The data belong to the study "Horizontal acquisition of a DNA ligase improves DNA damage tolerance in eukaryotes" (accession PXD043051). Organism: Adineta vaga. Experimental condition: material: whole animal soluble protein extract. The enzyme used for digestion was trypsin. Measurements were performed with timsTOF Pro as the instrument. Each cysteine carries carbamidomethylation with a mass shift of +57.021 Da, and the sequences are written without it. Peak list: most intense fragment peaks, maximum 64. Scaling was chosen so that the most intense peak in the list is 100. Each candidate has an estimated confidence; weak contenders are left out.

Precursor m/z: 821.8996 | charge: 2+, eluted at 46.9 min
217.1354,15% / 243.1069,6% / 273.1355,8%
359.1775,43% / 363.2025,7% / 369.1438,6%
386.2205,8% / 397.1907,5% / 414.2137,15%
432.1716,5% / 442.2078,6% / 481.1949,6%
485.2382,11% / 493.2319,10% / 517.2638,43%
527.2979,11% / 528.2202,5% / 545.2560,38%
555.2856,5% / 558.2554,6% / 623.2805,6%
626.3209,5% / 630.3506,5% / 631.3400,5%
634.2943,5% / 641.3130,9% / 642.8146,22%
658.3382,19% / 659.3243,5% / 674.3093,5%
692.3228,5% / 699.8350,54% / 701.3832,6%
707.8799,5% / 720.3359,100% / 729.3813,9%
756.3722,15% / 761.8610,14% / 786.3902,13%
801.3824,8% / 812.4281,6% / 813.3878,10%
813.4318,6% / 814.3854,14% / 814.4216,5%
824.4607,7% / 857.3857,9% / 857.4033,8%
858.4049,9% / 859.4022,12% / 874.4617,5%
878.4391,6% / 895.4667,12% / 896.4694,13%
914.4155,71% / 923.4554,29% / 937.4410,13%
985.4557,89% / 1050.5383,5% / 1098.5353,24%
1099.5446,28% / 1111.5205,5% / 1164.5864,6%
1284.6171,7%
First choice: MINWIAGHPEMSTR
How sure: confident
Molecular formula: C71H111N21O20S2
Calculated mass: 1641.7756 Da
Matched intensity: 76%
Bond coverage: 10 of 13
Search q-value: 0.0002
Interpreted peaks: 217.1354 [a2], 359.1775 [b3], 363.2025 [y3], 414.2137 [int. INW], 493.2319 [y9^2+], 517.2638 [a4], 527.2979 [int. INWI], 528.2202 [b4-NH3], 545.2560 [b4], 623.2805 [y5], 634.2943 [y11-NH3^2+], 641.3130 [b5-NH3], 642.8146 [y11^2+], 658.3382 [b5], 699.8350 [y12^2+], 701.3832 [a6], 720.3359 [y6], 729.3813 [b6], 756.3722 [y13^2+], 786.3902 [b7], 813.3878 [prec-NH3^2+], 857.3857 [y7], 895.4667 [a8], 896.4694 [a8 M+1], 914.4155 [y8], 923.4554 [b8], 985.4557 [y9], 1098.5353 [y10], 1099.5446 [y10 M+1], 1284.6171 [y11]